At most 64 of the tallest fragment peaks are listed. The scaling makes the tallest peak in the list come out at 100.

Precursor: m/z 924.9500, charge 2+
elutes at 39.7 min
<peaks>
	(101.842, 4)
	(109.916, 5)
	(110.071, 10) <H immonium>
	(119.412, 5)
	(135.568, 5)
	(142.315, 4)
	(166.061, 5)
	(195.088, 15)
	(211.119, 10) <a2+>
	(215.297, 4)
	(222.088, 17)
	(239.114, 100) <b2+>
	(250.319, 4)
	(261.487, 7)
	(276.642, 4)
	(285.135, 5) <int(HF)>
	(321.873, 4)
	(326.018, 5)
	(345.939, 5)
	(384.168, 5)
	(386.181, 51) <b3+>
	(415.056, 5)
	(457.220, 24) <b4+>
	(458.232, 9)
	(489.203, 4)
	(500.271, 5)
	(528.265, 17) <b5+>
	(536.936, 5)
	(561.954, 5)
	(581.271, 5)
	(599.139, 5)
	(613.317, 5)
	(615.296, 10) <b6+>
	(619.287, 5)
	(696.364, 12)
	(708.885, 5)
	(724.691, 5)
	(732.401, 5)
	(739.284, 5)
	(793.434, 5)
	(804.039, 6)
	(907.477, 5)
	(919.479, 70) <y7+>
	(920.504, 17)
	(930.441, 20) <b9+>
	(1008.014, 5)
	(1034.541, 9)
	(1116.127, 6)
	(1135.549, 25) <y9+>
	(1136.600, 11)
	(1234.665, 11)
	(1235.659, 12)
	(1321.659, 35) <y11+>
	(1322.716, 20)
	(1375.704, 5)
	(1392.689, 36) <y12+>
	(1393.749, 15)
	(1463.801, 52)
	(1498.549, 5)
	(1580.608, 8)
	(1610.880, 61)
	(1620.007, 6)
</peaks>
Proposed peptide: THFAASVTDPERFWGK, 90%
PTMs: none
Precursor error: -5.4 ppm
Explained intensity: 48%
From protein: Acyl-CoA synthetase short-chain family member 3, mitochondrial (ACSS3, Q9H6R3)
Location: 64-79
Organism: Homo sapiens
Order taken from the database: T1-H2, T8-D9, P10-K16

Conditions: Sampled organism(s): Homo sapiens. Proteins were digested with trypsin. The spectra were recorded with HCD fragmentation.